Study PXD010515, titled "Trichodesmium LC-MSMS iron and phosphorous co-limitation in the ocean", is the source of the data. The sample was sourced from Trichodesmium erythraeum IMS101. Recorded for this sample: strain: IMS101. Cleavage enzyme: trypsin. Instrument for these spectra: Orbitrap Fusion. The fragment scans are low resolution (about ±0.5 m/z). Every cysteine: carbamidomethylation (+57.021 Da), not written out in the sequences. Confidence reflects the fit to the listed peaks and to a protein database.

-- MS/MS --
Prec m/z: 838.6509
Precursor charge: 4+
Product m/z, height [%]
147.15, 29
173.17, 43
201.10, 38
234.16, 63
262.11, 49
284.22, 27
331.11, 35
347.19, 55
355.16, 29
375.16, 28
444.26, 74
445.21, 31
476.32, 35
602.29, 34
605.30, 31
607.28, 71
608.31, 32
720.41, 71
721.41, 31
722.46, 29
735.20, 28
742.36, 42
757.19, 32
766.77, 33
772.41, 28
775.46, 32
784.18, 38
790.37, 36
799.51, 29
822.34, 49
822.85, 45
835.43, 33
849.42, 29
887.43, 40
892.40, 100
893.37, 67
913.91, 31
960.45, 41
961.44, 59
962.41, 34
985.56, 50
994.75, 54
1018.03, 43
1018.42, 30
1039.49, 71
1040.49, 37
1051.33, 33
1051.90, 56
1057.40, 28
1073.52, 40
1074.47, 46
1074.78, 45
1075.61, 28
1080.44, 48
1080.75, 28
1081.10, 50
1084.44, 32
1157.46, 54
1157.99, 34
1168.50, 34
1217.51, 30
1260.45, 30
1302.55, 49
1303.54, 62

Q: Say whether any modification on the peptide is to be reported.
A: None to report.

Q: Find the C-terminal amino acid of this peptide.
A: K, that is, lysine.

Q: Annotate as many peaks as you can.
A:
- y1 +K, 147.15
- y3 +SI, 347.19
- y4 +E, 476.32
- y5 +M, 607.28
- y6 +I, 720.41
- y7 +D, 835.43
- y8 +G, 892.40
- y9 +F, 1039.49
- y10 +E, 1168.50
- y27^3+, 1051.33
- y28^3+ +S, 1080.44
- b2 +LS, 201.10
- b15^2+, 822.34
- b16^2+ +M, 887.43
- b20^2+, 1157.46
- b3-H2O, 284.22
- b4-H2O, 355.16
- a2, 173.17
- y5 13C, 608.31
- y6 13C, 721.41
- y8 13C, 893.37
- y9 13C, 1040.49

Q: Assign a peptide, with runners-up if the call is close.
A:
- LSTAIARPETQVHTHMCYSEFGDIMESIK 98%